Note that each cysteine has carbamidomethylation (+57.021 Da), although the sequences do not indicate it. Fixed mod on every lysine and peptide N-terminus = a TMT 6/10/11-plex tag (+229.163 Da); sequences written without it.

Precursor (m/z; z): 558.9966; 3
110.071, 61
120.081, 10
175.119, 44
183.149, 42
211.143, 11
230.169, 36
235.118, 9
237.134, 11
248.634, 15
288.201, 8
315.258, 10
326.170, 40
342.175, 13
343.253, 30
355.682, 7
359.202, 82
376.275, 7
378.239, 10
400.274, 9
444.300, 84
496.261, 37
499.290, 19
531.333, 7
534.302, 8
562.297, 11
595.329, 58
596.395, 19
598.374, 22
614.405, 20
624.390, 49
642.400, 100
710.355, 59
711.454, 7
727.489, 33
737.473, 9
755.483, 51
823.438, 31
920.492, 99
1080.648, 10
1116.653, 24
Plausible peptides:
1. LTPTLPLDVHPSR, confident
Mods: only the fixed ones | Formula: C73[13C]4H128N19[15N]O21 | Calculated mass: 1673.9667 Da | Precursor mass error: +0.7 ppm | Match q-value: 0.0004 | Taxon: Nematostella vectensis | Order not fixed by the main ion series: P3-T4, P11-S12
Fragment matches:
110.071, 61 [H immonium]
120.081, 10 [unknown]
175.119, 44 [y1]
183.149, 42 [internal LP-CO]
211.143, 11 [internal LP]
230.169, 36 [tag ion]
235.118, 9 [internal HP]
237.134, 11 [internal VH]
248.634, 15 [y4²⁺]
288.201, 8 [unknown]
315.258, 10 [a1]
326.170, 40 [internal PLD]
342.175, 13 [y3-NH3]
343.253, 30 [b1]
355.682, 7 [y6²⁺]
359.202, 82 [y3]
376.275, 7 [unknown]
378.239, 10 [unknown]
400.274, 9 [unknown]
444.300, 84 [b2]
496.261, 37 [y4]
499.290, 19 [unknown]
531.333, 7 [unknown]
534.302, 8 [unknown]
562.297, 11 [internal PLDVH]
595.329, 58 [y5]
596.395, 19 [unknown]
598.374, 22 [unknown]
614.405, 20 [a4]
624.390, 49 [b4-H2O]
642.400, 100 [b4]
710.355, 59 [y6]
711.454, 7 [unknown]
727.489, 33 [a5]
737.473, 9 [b5-H2O]
755.483, 51 [b5]
823.438, 31 [y7]
920.492, 99 [y8]
1080.648, 10 [b8]
1116.653, 24 [unknown]

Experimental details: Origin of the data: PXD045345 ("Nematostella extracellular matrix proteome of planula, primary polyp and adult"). Organism of origin: Nematostella vectensis. The sample: material: decellularized mesoglea (extracellular matrix). Enzyme: trypsin. For these measurements the instrument was Q Exactive.